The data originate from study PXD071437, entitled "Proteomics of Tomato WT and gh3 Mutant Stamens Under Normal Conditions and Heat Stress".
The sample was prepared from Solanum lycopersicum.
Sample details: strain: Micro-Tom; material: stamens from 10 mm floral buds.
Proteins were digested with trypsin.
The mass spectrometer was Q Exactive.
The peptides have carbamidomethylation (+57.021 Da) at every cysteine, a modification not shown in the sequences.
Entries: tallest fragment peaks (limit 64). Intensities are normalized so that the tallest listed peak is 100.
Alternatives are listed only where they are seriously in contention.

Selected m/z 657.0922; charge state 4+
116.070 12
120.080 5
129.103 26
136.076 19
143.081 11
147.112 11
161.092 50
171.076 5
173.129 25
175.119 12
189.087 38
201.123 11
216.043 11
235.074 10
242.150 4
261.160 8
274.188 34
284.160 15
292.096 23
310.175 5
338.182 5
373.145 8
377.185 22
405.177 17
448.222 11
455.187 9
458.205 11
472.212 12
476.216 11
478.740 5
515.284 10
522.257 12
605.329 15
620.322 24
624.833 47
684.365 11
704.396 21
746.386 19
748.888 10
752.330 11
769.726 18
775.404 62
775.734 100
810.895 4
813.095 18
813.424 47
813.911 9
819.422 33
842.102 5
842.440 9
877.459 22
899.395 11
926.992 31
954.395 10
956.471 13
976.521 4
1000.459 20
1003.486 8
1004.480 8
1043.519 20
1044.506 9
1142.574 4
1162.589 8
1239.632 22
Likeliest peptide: TSISGNNVVKEEKPVSHDVTTEVR [very strong, 99%]
Mods: none
Monoisotopic mass: 2624.3406 Da
Backbone bonds with an ion: 19 of 23
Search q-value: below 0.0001
Source protein: Dihydrolipoamide acetyltransferase component of pyruvate dehydrogenase complex (LOC101257033, A0A3Q7IPV0)
Residues: 302-325
Species: Solanum lycopersicum
Order taken from the database: G5-N7, T20-E22
Peak assignments: 775.734 [y21+++ 13C], 775.404 [y21+++], 161.092 [a2], 813.424 [y14++], 189.087 [b2], 274.188 [y2], 819.422 [y7], 926.992 [y16++], 173.129 [int SI-CO], 620.322 [y11++], 877.459 [y15++], 1239.632 [y11], 704.396 [y6], 1043.519 [y9], 746.386 [y20+++], 813.095 [y22+++], 605.329 [y5], 284.160 [b3-H2O], 956.471 [y8], 175.119 [y1], 522.257 [y9++], 201.123 [int SI], 684.365 [y12++], 748.888 [y13++], 515.284 [int KEEK], 842.440 [y23+++ 13C], 373.145 [int SGNN], 1162.589 [y21++], 478.740 [y8++], 171.076 [b2-H2O], 842.102 [y23+++], 1142.574 [y10], 976.521 [y17++]